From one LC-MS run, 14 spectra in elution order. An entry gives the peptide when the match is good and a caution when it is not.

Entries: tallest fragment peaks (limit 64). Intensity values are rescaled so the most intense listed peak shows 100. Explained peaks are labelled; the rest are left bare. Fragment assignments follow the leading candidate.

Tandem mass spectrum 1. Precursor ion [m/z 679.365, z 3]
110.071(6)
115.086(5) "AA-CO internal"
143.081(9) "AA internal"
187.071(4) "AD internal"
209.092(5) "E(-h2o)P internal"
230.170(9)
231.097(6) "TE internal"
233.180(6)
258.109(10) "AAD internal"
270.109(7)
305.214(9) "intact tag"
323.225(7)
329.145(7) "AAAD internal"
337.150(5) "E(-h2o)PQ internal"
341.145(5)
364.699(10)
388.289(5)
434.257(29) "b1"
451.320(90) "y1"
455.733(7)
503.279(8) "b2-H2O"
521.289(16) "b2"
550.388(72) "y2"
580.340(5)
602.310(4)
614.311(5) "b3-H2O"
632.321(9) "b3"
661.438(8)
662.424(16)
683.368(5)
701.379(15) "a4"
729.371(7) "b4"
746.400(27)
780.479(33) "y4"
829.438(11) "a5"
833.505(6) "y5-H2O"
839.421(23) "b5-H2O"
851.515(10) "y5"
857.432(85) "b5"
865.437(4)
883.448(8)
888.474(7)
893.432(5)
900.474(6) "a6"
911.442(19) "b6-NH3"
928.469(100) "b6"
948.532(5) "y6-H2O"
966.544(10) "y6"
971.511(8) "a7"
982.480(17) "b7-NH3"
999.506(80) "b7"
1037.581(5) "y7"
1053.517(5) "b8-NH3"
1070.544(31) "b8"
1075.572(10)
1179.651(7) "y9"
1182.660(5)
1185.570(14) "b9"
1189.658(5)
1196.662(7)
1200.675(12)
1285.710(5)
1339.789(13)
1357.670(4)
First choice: (tmtpro)-ESE(-h2o)PQAAADATEVK(tmtpro)
Estimated confidence: probable, 85%
Also possible: -
Elemental formula: C75[13C]14H144N18[15N]4O31 | Explained intensity: 79% | Residues whose order the peaks leave open: T11-E12

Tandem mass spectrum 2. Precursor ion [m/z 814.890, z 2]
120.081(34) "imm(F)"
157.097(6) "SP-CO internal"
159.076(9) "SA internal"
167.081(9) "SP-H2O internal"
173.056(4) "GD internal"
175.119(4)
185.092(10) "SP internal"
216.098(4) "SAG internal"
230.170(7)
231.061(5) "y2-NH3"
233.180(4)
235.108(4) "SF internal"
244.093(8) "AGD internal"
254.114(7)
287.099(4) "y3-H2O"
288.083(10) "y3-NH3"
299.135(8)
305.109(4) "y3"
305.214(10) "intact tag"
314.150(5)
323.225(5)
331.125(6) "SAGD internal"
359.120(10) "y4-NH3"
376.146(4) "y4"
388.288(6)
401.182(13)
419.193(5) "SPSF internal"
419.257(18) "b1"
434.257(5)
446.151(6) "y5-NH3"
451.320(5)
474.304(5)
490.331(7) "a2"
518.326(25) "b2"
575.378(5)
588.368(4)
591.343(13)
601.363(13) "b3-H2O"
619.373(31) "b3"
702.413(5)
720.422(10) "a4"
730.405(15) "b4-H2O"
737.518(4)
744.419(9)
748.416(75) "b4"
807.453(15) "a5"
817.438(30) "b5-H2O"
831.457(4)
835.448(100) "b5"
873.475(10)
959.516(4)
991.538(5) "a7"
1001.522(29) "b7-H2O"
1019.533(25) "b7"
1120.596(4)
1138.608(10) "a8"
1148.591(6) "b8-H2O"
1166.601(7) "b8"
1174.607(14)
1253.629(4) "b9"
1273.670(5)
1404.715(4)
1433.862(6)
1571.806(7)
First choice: (tmtpro)-NVTESPSFSAGDN
Estimated confidence: confident, 99%
Also possible: -
Elemental formula: C62[13C]7H106N16[15N]2O27 | Explained intensity: 77% | Residues whose order the peaks leave open: P6-S7, G11-N13

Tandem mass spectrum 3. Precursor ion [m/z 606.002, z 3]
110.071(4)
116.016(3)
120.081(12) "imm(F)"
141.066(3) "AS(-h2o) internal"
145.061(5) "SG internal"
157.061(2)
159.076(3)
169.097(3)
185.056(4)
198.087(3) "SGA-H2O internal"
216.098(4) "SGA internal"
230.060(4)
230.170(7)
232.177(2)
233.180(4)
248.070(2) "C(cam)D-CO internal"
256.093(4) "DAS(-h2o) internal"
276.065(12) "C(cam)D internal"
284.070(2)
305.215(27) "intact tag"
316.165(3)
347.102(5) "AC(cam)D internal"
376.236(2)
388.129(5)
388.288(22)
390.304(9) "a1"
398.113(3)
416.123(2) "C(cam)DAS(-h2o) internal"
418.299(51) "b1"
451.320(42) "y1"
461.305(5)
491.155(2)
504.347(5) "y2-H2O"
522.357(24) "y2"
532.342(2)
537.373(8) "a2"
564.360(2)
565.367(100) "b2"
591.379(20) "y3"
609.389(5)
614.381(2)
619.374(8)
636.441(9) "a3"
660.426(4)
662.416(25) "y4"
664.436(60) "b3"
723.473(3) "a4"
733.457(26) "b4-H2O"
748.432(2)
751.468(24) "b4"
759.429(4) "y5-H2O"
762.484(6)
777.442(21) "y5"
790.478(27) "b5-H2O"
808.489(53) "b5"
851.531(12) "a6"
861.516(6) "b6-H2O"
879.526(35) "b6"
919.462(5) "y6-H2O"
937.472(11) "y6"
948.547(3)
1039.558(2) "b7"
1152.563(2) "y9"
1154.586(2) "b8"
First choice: (tmtpro)-LFVSGAC(cam)DAS(-h2o)AK(tmtpro)
Estimated confidence: probable, 85%
Also possible: -
Elemental formula: C68[13C]14H132N16[15N]4O23S | Explained intensity: 85% | Residues whose order the peaks leave open: none

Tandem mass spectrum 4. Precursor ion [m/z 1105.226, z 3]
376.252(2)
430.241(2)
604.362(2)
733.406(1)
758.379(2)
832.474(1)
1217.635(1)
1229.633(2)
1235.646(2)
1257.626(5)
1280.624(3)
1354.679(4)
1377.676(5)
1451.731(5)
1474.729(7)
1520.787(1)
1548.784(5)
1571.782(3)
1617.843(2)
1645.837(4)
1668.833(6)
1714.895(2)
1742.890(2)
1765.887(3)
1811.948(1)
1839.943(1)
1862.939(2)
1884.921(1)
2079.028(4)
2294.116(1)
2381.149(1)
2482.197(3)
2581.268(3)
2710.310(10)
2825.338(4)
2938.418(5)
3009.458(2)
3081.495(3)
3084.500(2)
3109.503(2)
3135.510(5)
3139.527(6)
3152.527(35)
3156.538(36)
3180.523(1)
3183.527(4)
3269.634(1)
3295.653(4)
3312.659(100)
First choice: no reliable match

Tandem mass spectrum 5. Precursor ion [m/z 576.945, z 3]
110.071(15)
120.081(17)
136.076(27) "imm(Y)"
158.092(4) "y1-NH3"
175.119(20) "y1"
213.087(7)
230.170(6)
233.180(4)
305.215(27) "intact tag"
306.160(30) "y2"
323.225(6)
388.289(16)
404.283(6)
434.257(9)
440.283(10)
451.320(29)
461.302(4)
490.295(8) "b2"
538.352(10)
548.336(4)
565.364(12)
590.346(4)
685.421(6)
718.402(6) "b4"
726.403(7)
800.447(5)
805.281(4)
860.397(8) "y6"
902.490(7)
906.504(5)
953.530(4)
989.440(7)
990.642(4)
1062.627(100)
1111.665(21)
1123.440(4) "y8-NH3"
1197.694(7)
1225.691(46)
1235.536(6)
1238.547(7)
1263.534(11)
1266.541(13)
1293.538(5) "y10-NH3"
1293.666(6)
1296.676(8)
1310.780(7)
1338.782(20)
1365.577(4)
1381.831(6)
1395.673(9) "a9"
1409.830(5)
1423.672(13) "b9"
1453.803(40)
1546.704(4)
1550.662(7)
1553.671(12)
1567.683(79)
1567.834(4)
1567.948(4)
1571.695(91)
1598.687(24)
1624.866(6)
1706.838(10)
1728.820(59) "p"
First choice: (tmtpro)-NAVEEYVYEMR plus a sodium ion in place of a proton (+21.982 Da), site not determined
Estimated confidence: possible, 40%
Also possible: -

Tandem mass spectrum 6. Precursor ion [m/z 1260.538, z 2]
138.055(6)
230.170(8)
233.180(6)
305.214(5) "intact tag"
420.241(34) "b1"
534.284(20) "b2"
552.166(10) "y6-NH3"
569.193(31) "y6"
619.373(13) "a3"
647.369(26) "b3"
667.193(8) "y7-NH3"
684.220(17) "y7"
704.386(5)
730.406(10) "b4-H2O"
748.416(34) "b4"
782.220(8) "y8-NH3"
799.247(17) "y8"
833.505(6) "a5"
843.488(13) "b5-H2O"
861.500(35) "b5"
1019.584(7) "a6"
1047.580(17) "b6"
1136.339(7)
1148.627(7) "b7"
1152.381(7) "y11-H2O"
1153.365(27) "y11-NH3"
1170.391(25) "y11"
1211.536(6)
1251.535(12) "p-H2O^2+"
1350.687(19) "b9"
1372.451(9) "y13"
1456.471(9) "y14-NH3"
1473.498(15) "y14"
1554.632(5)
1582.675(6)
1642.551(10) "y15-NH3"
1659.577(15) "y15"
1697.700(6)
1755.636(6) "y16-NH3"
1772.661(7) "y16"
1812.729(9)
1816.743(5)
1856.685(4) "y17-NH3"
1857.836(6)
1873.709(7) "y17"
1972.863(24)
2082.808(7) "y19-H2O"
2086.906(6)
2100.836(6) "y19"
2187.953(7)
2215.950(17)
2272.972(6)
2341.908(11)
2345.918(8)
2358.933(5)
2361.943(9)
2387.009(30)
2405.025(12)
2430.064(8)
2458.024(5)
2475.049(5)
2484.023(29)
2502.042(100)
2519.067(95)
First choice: (tmtpro)-DNLTLWTSDQQDDDGGEGNN + a sodium ion in place of a proton (+21.982 Da) (site open)
Estimated confidence: probable, 90%
Also possible: -

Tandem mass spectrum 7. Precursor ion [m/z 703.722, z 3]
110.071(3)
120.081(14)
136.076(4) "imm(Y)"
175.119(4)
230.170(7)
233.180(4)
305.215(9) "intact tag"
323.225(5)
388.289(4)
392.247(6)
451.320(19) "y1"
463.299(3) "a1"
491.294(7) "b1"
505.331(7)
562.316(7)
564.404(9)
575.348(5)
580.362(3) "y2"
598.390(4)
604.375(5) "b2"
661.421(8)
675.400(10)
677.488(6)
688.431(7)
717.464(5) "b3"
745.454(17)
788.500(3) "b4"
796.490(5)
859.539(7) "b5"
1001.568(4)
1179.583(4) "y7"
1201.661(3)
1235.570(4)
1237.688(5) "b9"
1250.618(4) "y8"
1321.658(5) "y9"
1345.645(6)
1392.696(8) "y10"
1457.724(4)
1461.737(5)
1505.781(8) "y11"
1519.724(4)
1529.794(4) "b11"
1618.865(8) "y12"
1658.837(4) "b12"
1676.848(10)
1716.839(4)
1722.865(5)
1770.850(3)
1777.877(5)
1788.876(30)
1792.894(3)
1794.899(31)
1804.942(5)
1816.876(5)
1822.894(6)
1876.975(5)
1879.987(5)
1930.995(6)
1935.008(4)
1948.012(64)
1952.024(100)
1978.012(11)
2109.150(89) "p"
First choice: (tmtpro)-WLLAAAGVEYEEK(tmtpro) with a sodium ion in place of a proton (+21.982 Da); the site is not settled
Estimated confidence: probable, 90%
Also possible: -

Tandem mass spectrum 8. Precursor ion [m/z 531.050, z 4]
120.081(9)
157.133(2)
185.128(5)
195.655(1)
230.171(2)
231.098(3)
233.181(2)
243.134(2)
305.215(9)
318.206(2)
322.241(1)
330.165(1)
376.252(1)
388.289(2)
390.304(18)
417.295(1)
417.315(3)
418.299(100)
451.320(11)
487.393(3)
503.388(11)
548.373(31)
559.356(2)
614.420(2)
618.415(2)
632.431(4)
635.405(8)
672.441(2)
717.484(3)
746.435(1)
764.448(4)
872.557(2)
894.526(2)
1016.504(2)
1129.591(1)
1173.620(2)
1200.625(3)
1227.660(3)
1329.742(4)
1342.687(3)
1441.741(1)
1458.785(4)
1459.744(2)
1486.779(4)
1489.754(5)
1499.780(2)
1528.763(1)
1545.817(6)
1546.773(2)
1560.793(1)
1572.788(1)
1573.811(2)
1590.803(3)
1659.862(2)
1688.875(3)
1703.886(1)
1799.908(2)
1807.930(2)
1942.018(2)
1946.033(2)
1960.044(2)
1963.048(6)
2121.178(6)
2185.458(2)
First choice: no confident match

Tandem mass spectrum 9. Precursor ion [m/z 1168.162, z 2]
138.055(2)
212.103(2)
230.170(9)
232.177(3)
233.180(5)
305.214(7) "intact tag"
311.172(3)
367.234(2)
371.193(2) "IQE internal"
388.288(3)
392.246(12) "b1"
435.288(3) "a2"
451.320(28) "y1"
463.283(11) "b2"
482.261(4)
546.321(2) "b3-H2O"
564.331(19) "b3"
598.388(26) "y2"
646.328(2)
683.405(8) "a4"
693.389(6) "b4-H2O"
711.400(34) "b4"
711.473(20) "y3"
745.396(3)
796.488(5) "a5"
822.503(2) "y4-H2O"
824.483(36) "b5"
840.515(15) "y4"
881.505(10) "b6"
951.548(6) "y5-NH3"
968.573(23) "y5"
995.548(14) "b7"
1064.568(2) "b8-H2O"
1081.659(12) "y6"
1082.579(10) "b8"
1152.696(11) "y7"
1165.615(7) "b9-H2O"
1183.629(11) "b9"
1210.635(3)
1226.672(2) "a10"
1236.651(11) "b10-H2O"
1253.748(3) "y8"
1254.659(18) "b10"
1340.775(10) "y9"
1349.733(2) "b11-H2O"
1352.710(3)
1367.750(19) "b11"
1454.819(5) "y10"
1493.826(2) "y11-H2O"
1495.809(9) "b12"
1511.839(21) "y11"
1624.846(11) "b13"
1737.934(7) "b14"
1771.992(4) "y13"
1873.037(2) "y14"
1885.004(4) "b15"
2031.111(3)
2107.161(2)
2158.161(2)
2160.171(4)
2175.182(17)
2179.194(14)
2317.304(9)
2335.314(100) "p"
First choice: (tmtpro)-SATFIGNSTAIQELFK(tmtpro)
Estimated confidence: confident, 99%
Also possible: -
Elemental formula: C94[13C]14H173N21[15N]4O31 | Explained intensity: 86% | Residues whose order the peaks leave open: none

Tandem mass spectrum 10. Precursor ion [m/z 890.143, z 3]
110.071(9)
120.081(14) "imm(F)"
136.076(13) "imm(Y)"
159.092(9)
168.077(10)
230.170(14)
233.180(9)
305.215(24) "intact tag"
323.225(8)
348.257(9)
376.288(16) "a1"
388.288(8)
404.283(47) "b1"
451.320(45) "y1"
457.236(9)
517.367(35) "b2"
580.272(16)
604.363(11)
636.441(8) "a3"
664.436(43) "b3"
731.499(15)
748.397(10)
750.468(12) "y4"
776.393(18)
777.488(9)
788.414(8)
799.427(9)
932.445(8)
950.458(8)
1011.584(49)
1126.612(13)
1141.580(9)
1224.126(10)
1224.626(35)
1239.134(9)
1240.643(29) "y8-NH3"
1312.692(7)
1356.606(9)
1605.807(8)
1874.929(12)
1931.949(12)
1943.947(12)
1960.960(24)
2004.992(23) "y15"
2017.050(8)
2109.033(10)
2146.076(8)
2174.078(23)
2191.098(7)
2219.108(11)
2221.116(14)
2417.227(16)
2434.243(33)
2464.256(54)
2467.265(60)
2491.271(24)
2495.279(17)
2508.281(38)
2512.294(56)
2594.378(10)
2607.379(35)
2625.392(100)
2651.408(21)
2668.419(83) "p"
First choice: (tmtpro)-VLFPGNSTQYNILEGLEK(tmtpro) + a calcium ion in place of two protons (+37.947 Da) (site open)
Estimated confidence: possible, 40%
Also possible: -

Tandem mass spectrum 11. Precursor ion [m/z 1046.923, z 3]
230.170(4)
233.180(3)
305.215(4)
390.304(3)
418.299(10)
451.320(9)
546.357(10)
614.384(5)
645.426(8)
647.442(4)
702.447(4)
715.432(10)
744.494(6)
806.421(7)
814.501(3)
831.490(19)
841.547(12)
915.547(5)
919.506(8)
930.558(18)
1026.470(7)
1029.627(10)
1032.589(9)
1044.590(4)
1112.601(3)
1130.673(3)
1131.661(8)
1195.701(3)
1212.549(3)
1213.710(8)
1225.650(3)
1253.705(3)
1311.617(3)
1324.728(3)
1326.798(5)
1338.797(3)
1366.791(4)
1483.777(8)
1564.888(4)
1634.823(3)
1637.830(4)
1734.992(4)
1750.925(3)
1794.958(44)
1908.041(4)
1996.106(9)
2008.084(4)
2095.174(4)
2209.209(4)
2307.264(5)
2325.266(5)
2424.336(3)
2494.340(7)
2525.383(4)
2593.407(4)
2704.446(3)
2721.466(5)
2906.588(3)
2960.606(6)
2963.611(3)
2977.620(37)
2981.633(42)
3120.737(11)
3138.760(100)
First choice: not identified

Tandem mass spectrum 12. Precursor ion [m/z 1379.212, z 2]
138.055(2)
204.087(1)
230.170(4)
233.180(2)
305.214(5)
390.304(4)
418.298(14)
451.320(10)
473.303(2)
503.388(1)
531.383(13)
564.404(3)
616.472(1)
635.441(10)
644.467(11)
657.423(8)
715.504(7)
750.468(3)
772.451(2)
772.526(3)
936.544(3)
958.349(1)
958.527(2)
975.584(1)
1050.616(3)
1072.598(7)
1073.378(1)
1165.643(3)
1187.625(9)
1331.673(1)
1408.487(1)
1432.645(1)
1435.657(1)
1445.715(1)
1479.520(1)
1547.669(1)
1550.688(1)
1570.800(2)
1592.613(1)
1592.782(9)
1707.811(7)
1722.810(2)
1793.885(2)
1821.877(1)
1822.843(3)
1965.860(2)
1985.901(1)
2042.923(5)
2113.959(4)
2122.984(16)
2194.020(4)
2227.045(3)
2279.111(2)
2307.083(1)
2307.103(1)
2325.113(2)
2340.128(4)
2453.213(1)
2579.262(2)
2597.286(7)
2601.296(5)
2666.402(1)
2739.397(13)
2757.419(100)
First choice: not identified

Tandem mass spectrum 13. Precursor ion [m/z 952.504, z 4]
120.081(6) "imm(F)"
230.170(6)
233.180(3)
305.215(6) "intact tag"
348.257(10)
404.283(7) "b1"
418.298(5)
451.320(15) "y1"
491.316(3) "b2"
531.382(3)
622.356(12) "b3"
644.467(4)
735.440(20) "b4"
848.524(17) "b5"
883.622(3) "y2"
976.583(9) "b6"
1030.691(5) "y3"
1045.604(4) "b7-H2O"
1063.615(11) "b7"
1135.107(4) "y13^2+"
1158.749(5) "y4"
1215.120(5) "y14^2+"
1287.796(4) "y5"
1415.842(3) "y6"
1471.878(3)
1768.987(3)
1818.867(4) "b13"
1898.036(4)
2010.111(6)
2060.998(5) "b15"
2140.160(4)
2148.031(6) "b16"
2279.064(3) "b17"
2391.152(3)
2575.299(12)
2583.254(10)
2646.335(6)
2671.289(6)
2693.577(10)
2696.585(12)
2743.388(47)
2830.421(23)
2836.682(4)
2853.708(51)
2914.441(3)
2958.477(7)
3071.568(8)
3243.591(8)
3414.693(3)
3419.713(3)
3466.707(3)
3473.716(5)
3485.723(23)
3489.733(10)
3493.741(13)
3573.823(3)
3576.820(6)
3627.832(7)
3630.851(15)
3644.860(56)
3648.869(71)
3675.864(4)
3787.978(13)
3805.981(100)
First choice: (tmtpro)-VSMILQSPAFC(cam)EELESMIQEQFK(tmtpro)K(tmtpro) plus a sodium ion in place of a proton (+21.982 Da), site not determined
Estimated confidence: probable, 90%
Also possible: -

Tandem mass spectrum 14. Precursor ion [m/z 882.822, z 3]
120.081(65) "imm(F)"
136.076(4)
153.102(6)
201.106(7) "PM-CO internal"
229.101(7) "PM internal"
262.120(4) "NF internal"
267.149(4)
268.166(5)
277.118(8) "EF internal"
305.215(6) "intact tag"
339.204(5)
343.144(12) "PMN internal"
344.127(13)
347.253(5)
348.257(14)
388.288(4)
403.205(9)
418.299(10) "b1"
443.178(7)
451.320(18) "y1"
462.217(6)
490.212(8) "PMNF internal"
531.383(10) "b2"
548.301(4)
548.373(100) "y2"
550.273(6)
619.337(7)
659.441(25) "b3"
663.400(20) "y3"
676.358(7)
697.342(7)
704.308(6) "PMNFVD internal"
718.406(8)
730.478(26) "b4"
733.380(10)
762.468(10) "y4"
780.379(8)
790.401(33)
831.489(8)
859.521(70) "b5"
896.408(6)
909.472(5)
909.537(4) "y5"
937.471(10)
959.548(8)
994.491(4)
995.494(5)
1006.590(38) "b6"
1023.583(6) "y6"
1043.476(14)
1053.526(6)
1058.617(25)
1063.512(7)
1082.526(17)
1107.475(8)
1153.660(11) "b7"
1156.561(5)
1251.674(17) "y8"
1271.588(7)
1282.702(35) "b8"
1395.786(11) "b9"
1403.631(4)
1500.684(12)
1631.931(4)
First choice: (tmtpro)-LLQAEFFEIPMNFVDPK(tmtpro)
Estimated confidence: confident, 99%
Also possible: -
Elemental formula: C113[13C]14H194N22[15N]4O32S | Explained intensity: 62% | Residues whose order the peaks leave open: P10-M11

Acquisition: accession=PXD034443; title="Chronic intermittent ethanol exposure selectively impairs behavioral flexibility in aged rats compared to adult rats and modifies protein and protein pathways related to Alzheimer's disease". The sample analysed here came from Rattus norvegicus. Recorded for this sample: material: hippocampus; time: aged (70 weeks old at start); tmt mix: ethanol gavage and water gavage rats; fraction: 13. Cleaved with trypsin. The instrument in this experiment was Q Exactive HF.